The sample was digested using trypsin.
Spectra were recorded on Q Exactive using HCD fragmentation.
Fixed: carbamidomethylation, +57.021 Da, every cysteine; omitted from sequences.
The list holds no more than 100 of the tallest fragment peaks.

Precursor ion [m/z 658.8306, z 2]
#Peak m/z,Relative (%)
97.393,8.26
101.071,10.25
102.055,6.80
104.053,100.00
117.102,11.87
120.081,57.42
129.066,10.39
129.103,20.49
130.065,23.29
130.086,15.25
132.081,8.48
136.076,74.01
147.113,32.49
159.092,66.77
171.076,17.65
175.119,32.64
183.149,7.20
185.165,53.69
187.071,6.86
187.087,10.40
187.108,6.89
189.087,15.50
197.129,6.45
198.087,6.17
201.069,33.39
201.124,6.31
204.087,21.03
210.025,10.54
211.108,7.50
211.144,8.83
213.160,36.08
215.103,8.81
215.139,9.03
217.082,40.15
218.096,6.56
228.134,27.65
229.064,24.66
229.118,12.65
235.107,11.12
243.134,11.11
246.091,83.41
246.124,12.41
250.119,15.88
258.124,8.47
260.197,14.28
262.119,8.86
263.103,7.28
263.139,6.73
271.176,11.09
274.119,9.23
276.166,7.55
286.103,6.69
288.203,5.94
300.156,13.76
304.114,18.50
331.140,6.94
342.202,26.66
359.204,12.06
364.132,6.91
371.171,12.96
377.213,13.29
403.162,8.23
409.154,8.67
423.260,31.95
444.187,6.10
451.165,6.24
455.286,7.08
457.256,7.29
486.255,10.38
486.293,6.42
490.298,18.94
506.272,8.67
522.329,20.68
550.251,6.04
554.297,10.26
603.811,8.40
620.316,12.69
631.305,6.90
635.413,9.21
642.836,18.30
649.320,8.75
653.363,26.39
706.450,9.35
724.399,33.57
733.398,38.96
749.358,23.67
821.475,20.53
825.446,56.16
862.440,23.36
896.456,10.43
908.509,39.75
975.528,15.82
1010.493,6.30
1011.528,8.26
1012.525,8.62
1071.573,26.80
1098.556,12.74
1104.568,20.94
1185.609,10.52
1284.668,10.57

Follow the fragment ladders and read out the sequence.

For the precursor at m/z 658.8306 in charge state 2+, the neutral mass is 1315.647 Da.

y ladder, starting at 19.018 for water plus a proton, read from the C-terminus:
y1 147.113: +128.095 = K
y2 260.197: +113.084 = L/I
y3 423.260: +163.063 = Y
y4 522.329: +99.069 = V
y5 635.413: +113.084 = L/I
y6 706.450: +71.037 = A
y7 821.475: +115.025 = D
y8 908.509: +87.034 = S
y9 1071.573: +163.064 = Y
y10 1185.609: +114.036 = N
Going from the last y ion to the whole peptide (MH+): 131.04 = M

b fragments, read from the N-terminus, starting with one proton (1.007):
b2 246.091: +245.084 = tentatively M + N, order unknown
b3 409.154: +163.063 = Y

The peptide that matches is MNYSDAIVYLK, with a calculated mass of 1315.648 Da. These steps cannot tell L from I.

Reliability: 0.99
Labelled peaks:
- 104.053: imm(M)
- 129.103: y1-H2O
- 130.086: y1-NH3
- 136.076: imm(Y)
- 147.113: y1
- 218.096: a2
- 229.064: b2-NH3
- 246.091: b2
- 260.197: y2
- 300.156: internal DAI
- 409.154: b3
- 423.260: y3
- 522.329: y4
- 635.413: y5
- 706.450: y6
- 821.475: y7
- 908.509: y8
- 1071.573: y9
- 1185.609: y10